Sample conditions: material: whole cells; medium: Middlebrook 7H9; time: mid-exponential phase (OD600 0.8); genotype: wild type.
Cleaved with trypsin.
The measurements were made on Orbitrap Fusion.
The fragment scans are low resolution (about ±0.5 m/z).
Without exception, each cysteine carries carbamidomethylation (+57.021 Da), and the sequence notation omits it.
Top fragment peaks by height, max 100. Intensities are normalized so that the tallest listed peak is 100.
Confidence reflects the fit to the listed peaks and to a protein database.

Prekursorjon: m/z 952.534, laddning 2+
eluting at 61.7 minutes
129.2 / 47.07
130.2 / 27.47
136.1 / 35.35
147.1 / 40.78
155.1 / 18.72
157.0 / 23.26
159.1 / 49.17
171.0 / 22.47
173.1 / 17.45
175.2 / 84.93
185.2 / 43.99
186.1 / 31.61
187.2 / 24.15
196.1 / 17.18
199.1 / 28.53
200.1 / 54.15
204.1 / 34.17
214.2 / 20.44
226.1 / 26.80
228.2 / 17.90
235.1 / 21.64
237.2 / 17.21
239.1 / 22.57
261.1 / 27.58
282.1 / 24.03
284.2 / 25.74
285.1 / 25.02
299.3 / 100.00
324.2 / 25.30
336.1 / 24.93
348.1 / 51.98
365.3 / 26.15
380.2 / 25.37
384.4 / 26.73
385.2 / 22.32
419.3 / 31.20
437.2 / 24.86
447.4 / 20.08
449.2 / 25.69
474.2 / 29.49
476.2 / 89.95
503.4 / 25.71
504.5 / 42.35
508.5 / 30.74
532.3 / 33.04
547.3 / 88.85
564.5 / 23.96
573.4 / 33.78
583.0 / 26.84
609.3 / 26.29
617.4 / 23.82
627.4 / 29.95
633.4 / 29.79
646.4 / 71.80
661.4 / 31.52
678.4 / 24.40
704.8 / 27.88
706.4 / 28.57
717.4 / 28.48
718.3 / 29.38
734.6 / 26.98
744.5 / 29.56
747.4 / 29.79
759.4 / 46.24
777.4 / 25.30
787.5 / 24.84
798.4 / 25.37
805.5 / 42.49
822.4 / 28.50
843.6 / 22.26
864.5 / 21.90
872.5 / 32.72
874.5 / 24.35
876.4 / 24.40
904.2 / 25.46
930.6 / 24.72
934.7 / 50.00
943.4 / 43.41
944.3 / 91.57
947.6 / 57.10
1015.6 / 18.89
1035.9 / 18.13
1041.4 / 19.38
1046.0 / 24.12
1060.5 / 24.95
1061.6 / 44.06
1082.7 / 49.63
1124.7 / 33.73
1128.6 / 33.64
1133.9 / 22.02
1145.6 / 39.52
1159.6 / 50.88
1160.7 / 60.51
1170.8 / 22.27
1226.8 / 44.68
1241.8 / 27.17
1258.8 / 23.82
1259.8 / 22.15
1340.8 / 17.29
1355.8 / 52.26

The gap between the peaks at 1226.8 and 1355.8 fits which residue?
Observed difference: 129.0. Matching residue: glutamate (E). Residue mass: 129.0.

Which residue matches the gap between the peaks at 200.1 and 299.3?
The distance between the peaks is 99.2, which fits the residue mass of valine (V), 99.1.

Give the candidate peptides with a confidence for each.
QAVLHEGSPLLIVAGAGSGK (99%)

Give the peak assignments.
y1-H2O = 129.2 | y1 = 147.1 | b2 = 200.1 | y2 = 204.1 | b3-NH3 = 282.1 | b3 = 299.3 | y4 = 348.1 | y5 = 419.3 | y6 = 476.2 | y7 = 547.3 | b11^2+ = 573.4 | y8 = 646.4 | b6-NH3 = 661.4 | b6 = 678.4 | b7-H2O = 717.4 | b7-NH3 = 718.3 | y9 = 759.4 | b8-NH3 = 805.5 | b8 = 822.4 | y10 = 872.5 | precursor-H2O^2+ = 943.4 | b10-NH3 = 1015.6 | y12 = 1082.7 | b11 = 1145.6 | y14 = 1226.8 | b12-NH3 = 1241.8 | b12 = 1258.8 | b12 iso1 = 1259.8 | b13-NH3 = 1340.8 | y15 = 1355.8

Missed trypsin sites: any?
No, none.